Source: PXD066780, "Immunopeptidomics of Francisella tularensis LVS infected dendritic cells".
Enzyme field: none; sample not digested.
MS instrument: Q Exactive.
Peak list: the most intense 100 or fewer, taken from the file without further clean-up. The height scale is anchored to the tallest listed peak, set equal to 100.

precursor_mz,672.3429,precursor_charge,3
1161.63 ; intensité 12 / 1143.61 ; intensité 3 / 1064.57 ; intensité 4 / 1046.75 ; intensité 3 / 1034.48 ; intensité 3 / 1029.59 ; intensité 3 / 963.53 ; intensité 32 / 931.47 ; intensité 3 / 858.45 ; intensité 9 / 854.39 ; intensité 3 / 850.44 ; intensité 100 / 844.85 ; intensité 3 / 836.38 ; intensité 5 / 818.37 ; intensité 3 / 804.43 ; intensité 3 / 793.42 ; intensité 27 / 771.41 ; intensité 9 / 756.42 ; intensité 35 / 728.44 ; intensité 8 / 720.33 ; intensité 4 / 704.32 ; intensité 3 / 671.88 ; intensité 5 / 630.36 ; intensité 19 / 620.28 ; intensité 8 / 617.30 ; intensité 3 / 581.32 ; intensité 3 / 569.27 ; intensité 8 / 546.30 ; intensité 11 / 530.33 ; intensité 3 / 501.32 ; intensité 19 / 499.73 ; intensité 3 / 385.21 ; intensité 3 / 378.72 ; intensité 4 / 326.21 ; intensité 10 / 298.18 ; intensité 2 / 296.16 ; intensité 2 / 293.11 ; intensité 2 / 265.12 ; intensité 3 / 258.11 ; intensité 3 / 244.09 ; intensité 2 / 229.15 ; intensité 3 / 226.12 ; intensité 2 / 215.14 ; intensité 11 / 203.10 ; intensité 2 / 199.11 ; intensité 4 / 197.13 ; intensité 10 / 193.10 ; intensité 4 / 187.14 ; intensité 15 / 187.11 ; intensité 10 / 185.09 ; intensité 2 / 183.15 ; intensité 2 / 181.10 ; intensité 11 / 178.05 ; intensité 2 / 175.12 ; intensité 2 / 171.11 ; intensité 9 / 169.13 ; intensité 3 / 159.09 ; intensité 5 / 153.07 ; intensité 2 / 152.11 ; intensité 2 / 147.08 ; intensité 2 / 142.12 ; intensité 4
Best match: LTTSSYSNPTIGYENRVL
Confidence: highly likely
Calculated monoisotopic mass: 2014.0007 Da; Mass error: +3.0 ppm; Share of listed intensity explained: 62%; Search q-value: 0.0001; From protein: Galectin-3-binding protein (Lgals3bp, Q07797); Location: 498-515; Species: Mus musculus
Marked peaks:
171.11,IG internal
181.10,PT-H2O internal
185.09,TT-H2O internal
187.14,a2
197.13,b2-H2O
199.11,PT internal
203.10,TT internal
215.14,b2
244.09,EN internal
265.12,YE-CO internal
293.11,YE internal
298.18,b3-H2O
385.21,b4-H2O
501.32,y4
581.32,y10^2
630.36,y5
793.42,y6
836.38,b8-H2O
850.44,y7
854.39,b8
963.53,y8
1034.48,b10-H2O
1064.57,y9
1143.61,y10-H2O
1161.63,y10